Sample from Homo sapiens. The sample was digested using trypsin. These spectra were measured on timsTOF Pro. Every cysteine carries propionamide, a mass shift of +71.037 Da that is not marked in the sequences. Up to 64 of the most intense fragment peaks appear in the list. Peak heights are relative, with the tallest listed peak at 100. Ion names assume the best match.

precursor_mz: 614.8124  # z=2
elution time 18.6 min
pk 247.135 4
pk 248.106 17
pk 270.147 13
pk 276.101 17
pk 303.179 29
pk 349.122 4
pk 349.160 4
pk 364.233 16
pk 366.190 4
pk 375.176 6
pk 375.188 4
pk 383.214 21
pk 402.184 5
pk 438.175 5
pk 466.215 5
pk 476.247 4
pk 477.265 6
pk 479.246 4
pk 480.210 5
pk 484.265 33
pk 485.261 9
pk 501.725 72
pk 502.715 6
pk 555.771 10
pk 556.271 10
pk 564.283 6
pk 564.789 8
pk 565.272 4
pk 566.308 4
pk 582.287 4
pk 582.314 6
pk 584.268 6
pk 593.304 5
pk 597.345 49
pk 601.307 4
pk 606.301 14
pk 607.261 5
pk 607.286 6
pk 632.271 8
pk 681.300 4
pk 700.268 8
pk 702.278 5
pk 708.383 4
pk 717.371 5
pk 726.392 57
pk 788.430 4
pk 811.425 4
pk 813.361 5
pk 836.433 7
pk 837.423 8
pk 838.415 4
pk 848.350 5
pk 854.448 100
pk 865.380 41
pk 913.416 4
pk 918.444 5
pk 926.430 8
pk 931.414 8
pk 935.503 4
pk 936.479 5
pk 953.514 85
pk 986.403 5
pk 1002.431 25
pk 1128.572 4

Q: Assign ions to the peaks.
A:
- y3 +AHR, 383.214
- y4 +T, 484.265
- y5 +I, 597.345
- y6 +E, 726.392
- y7 +Q, 854.448
- y8 +V, 953.514
- y8²⁺, 477.265
- y9²⁺ +C, 564.283
- b2 +TC, 276.101
- b5 +VQE, 632.271
- y3-NH3, 366.190
- y6-H2O, 708.383
- y7-H2O, 836.433
- y7-NH3, 837.423
- y8-H2O, 935.503
- y8-NH3, 936.479
- y9-NH3²⁺, 555.771
- a2, 248.106
- p-NH3²⁺, 606.301
- int. CVQ, 402.184
- y9-NH3²⁺ iso1, 556.271
- y9²⁺ iso1, 564.789

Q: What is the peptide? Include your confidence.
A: {"TCVQEITAHR": "high"}

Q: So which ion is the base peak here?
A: The signal at m/z 854.448 is annotated y7: the last 7 residues (QEITAHR), charge 1+.

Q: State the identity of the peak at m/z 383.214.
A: m/z 383.214 is identified as y3, representing the last 3 residues (AHR), charge 1+.